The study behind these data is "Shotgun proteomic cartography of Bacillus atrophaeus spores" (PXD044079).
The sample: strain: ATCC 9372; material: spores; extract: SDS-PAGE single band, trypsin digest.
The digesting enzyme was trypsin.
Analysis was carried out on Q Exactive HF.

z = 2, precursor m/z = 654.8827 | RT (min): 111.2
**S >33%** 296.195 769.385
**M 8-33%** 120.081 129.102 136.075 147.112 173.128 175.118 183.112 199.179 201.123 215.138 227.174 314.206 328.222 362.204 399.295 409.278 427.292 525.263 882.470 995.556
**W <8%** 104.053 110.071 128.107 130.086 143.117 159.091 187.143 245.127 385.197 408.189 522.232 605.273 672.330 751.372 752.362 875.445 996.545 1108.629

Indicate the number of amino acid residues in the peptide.
A total of 11 residues.

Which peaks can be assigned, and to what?
120.081 -> F immonium, 129.102 -> y1-H2O, 130.086 -> y1-NH3, 136.075 -> Y immonium, 147.112 -> y1, 173.128 -> a2, 183.112 -> b2-H2O, 187.143 -> int. TI-CO, 199.179 -> int. II-CO, 201.123 -> b2, 215.138 -> int. TI, 227.174 -> int. II, 245.127 -> int. PF, 296.195 -> b3-H2O, 314.206 -> b3, 328.222 -> int. TII, 362.204 -> y3, 385.197 -> y6++, 399.295 -> a4, 408.189 -> int. PFY, 409.278 -> b4-H2O, 427.292 -> b4, 522.232 -> int. PFYN, 525.263 -> y4, 672.330 -> y5, 751.372 -> y6-H2O, 752.362 -> y6-NH3, 769.385 -> y6, 882.470 -> y7, 995.556 -> y8, 1108.629 -> y9

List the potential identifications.
VTIIIPFYNTK
Chance of being right: 0.99
Lower-ranked matches: none

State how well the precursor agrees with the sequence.
Theoretical m/z 654.8817; mass error +1.5 ppm.

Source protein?
Teichoic acid biosynthesis protein F (BATR1942_15750, A0ABN3ZDI9), residues 24 to 34.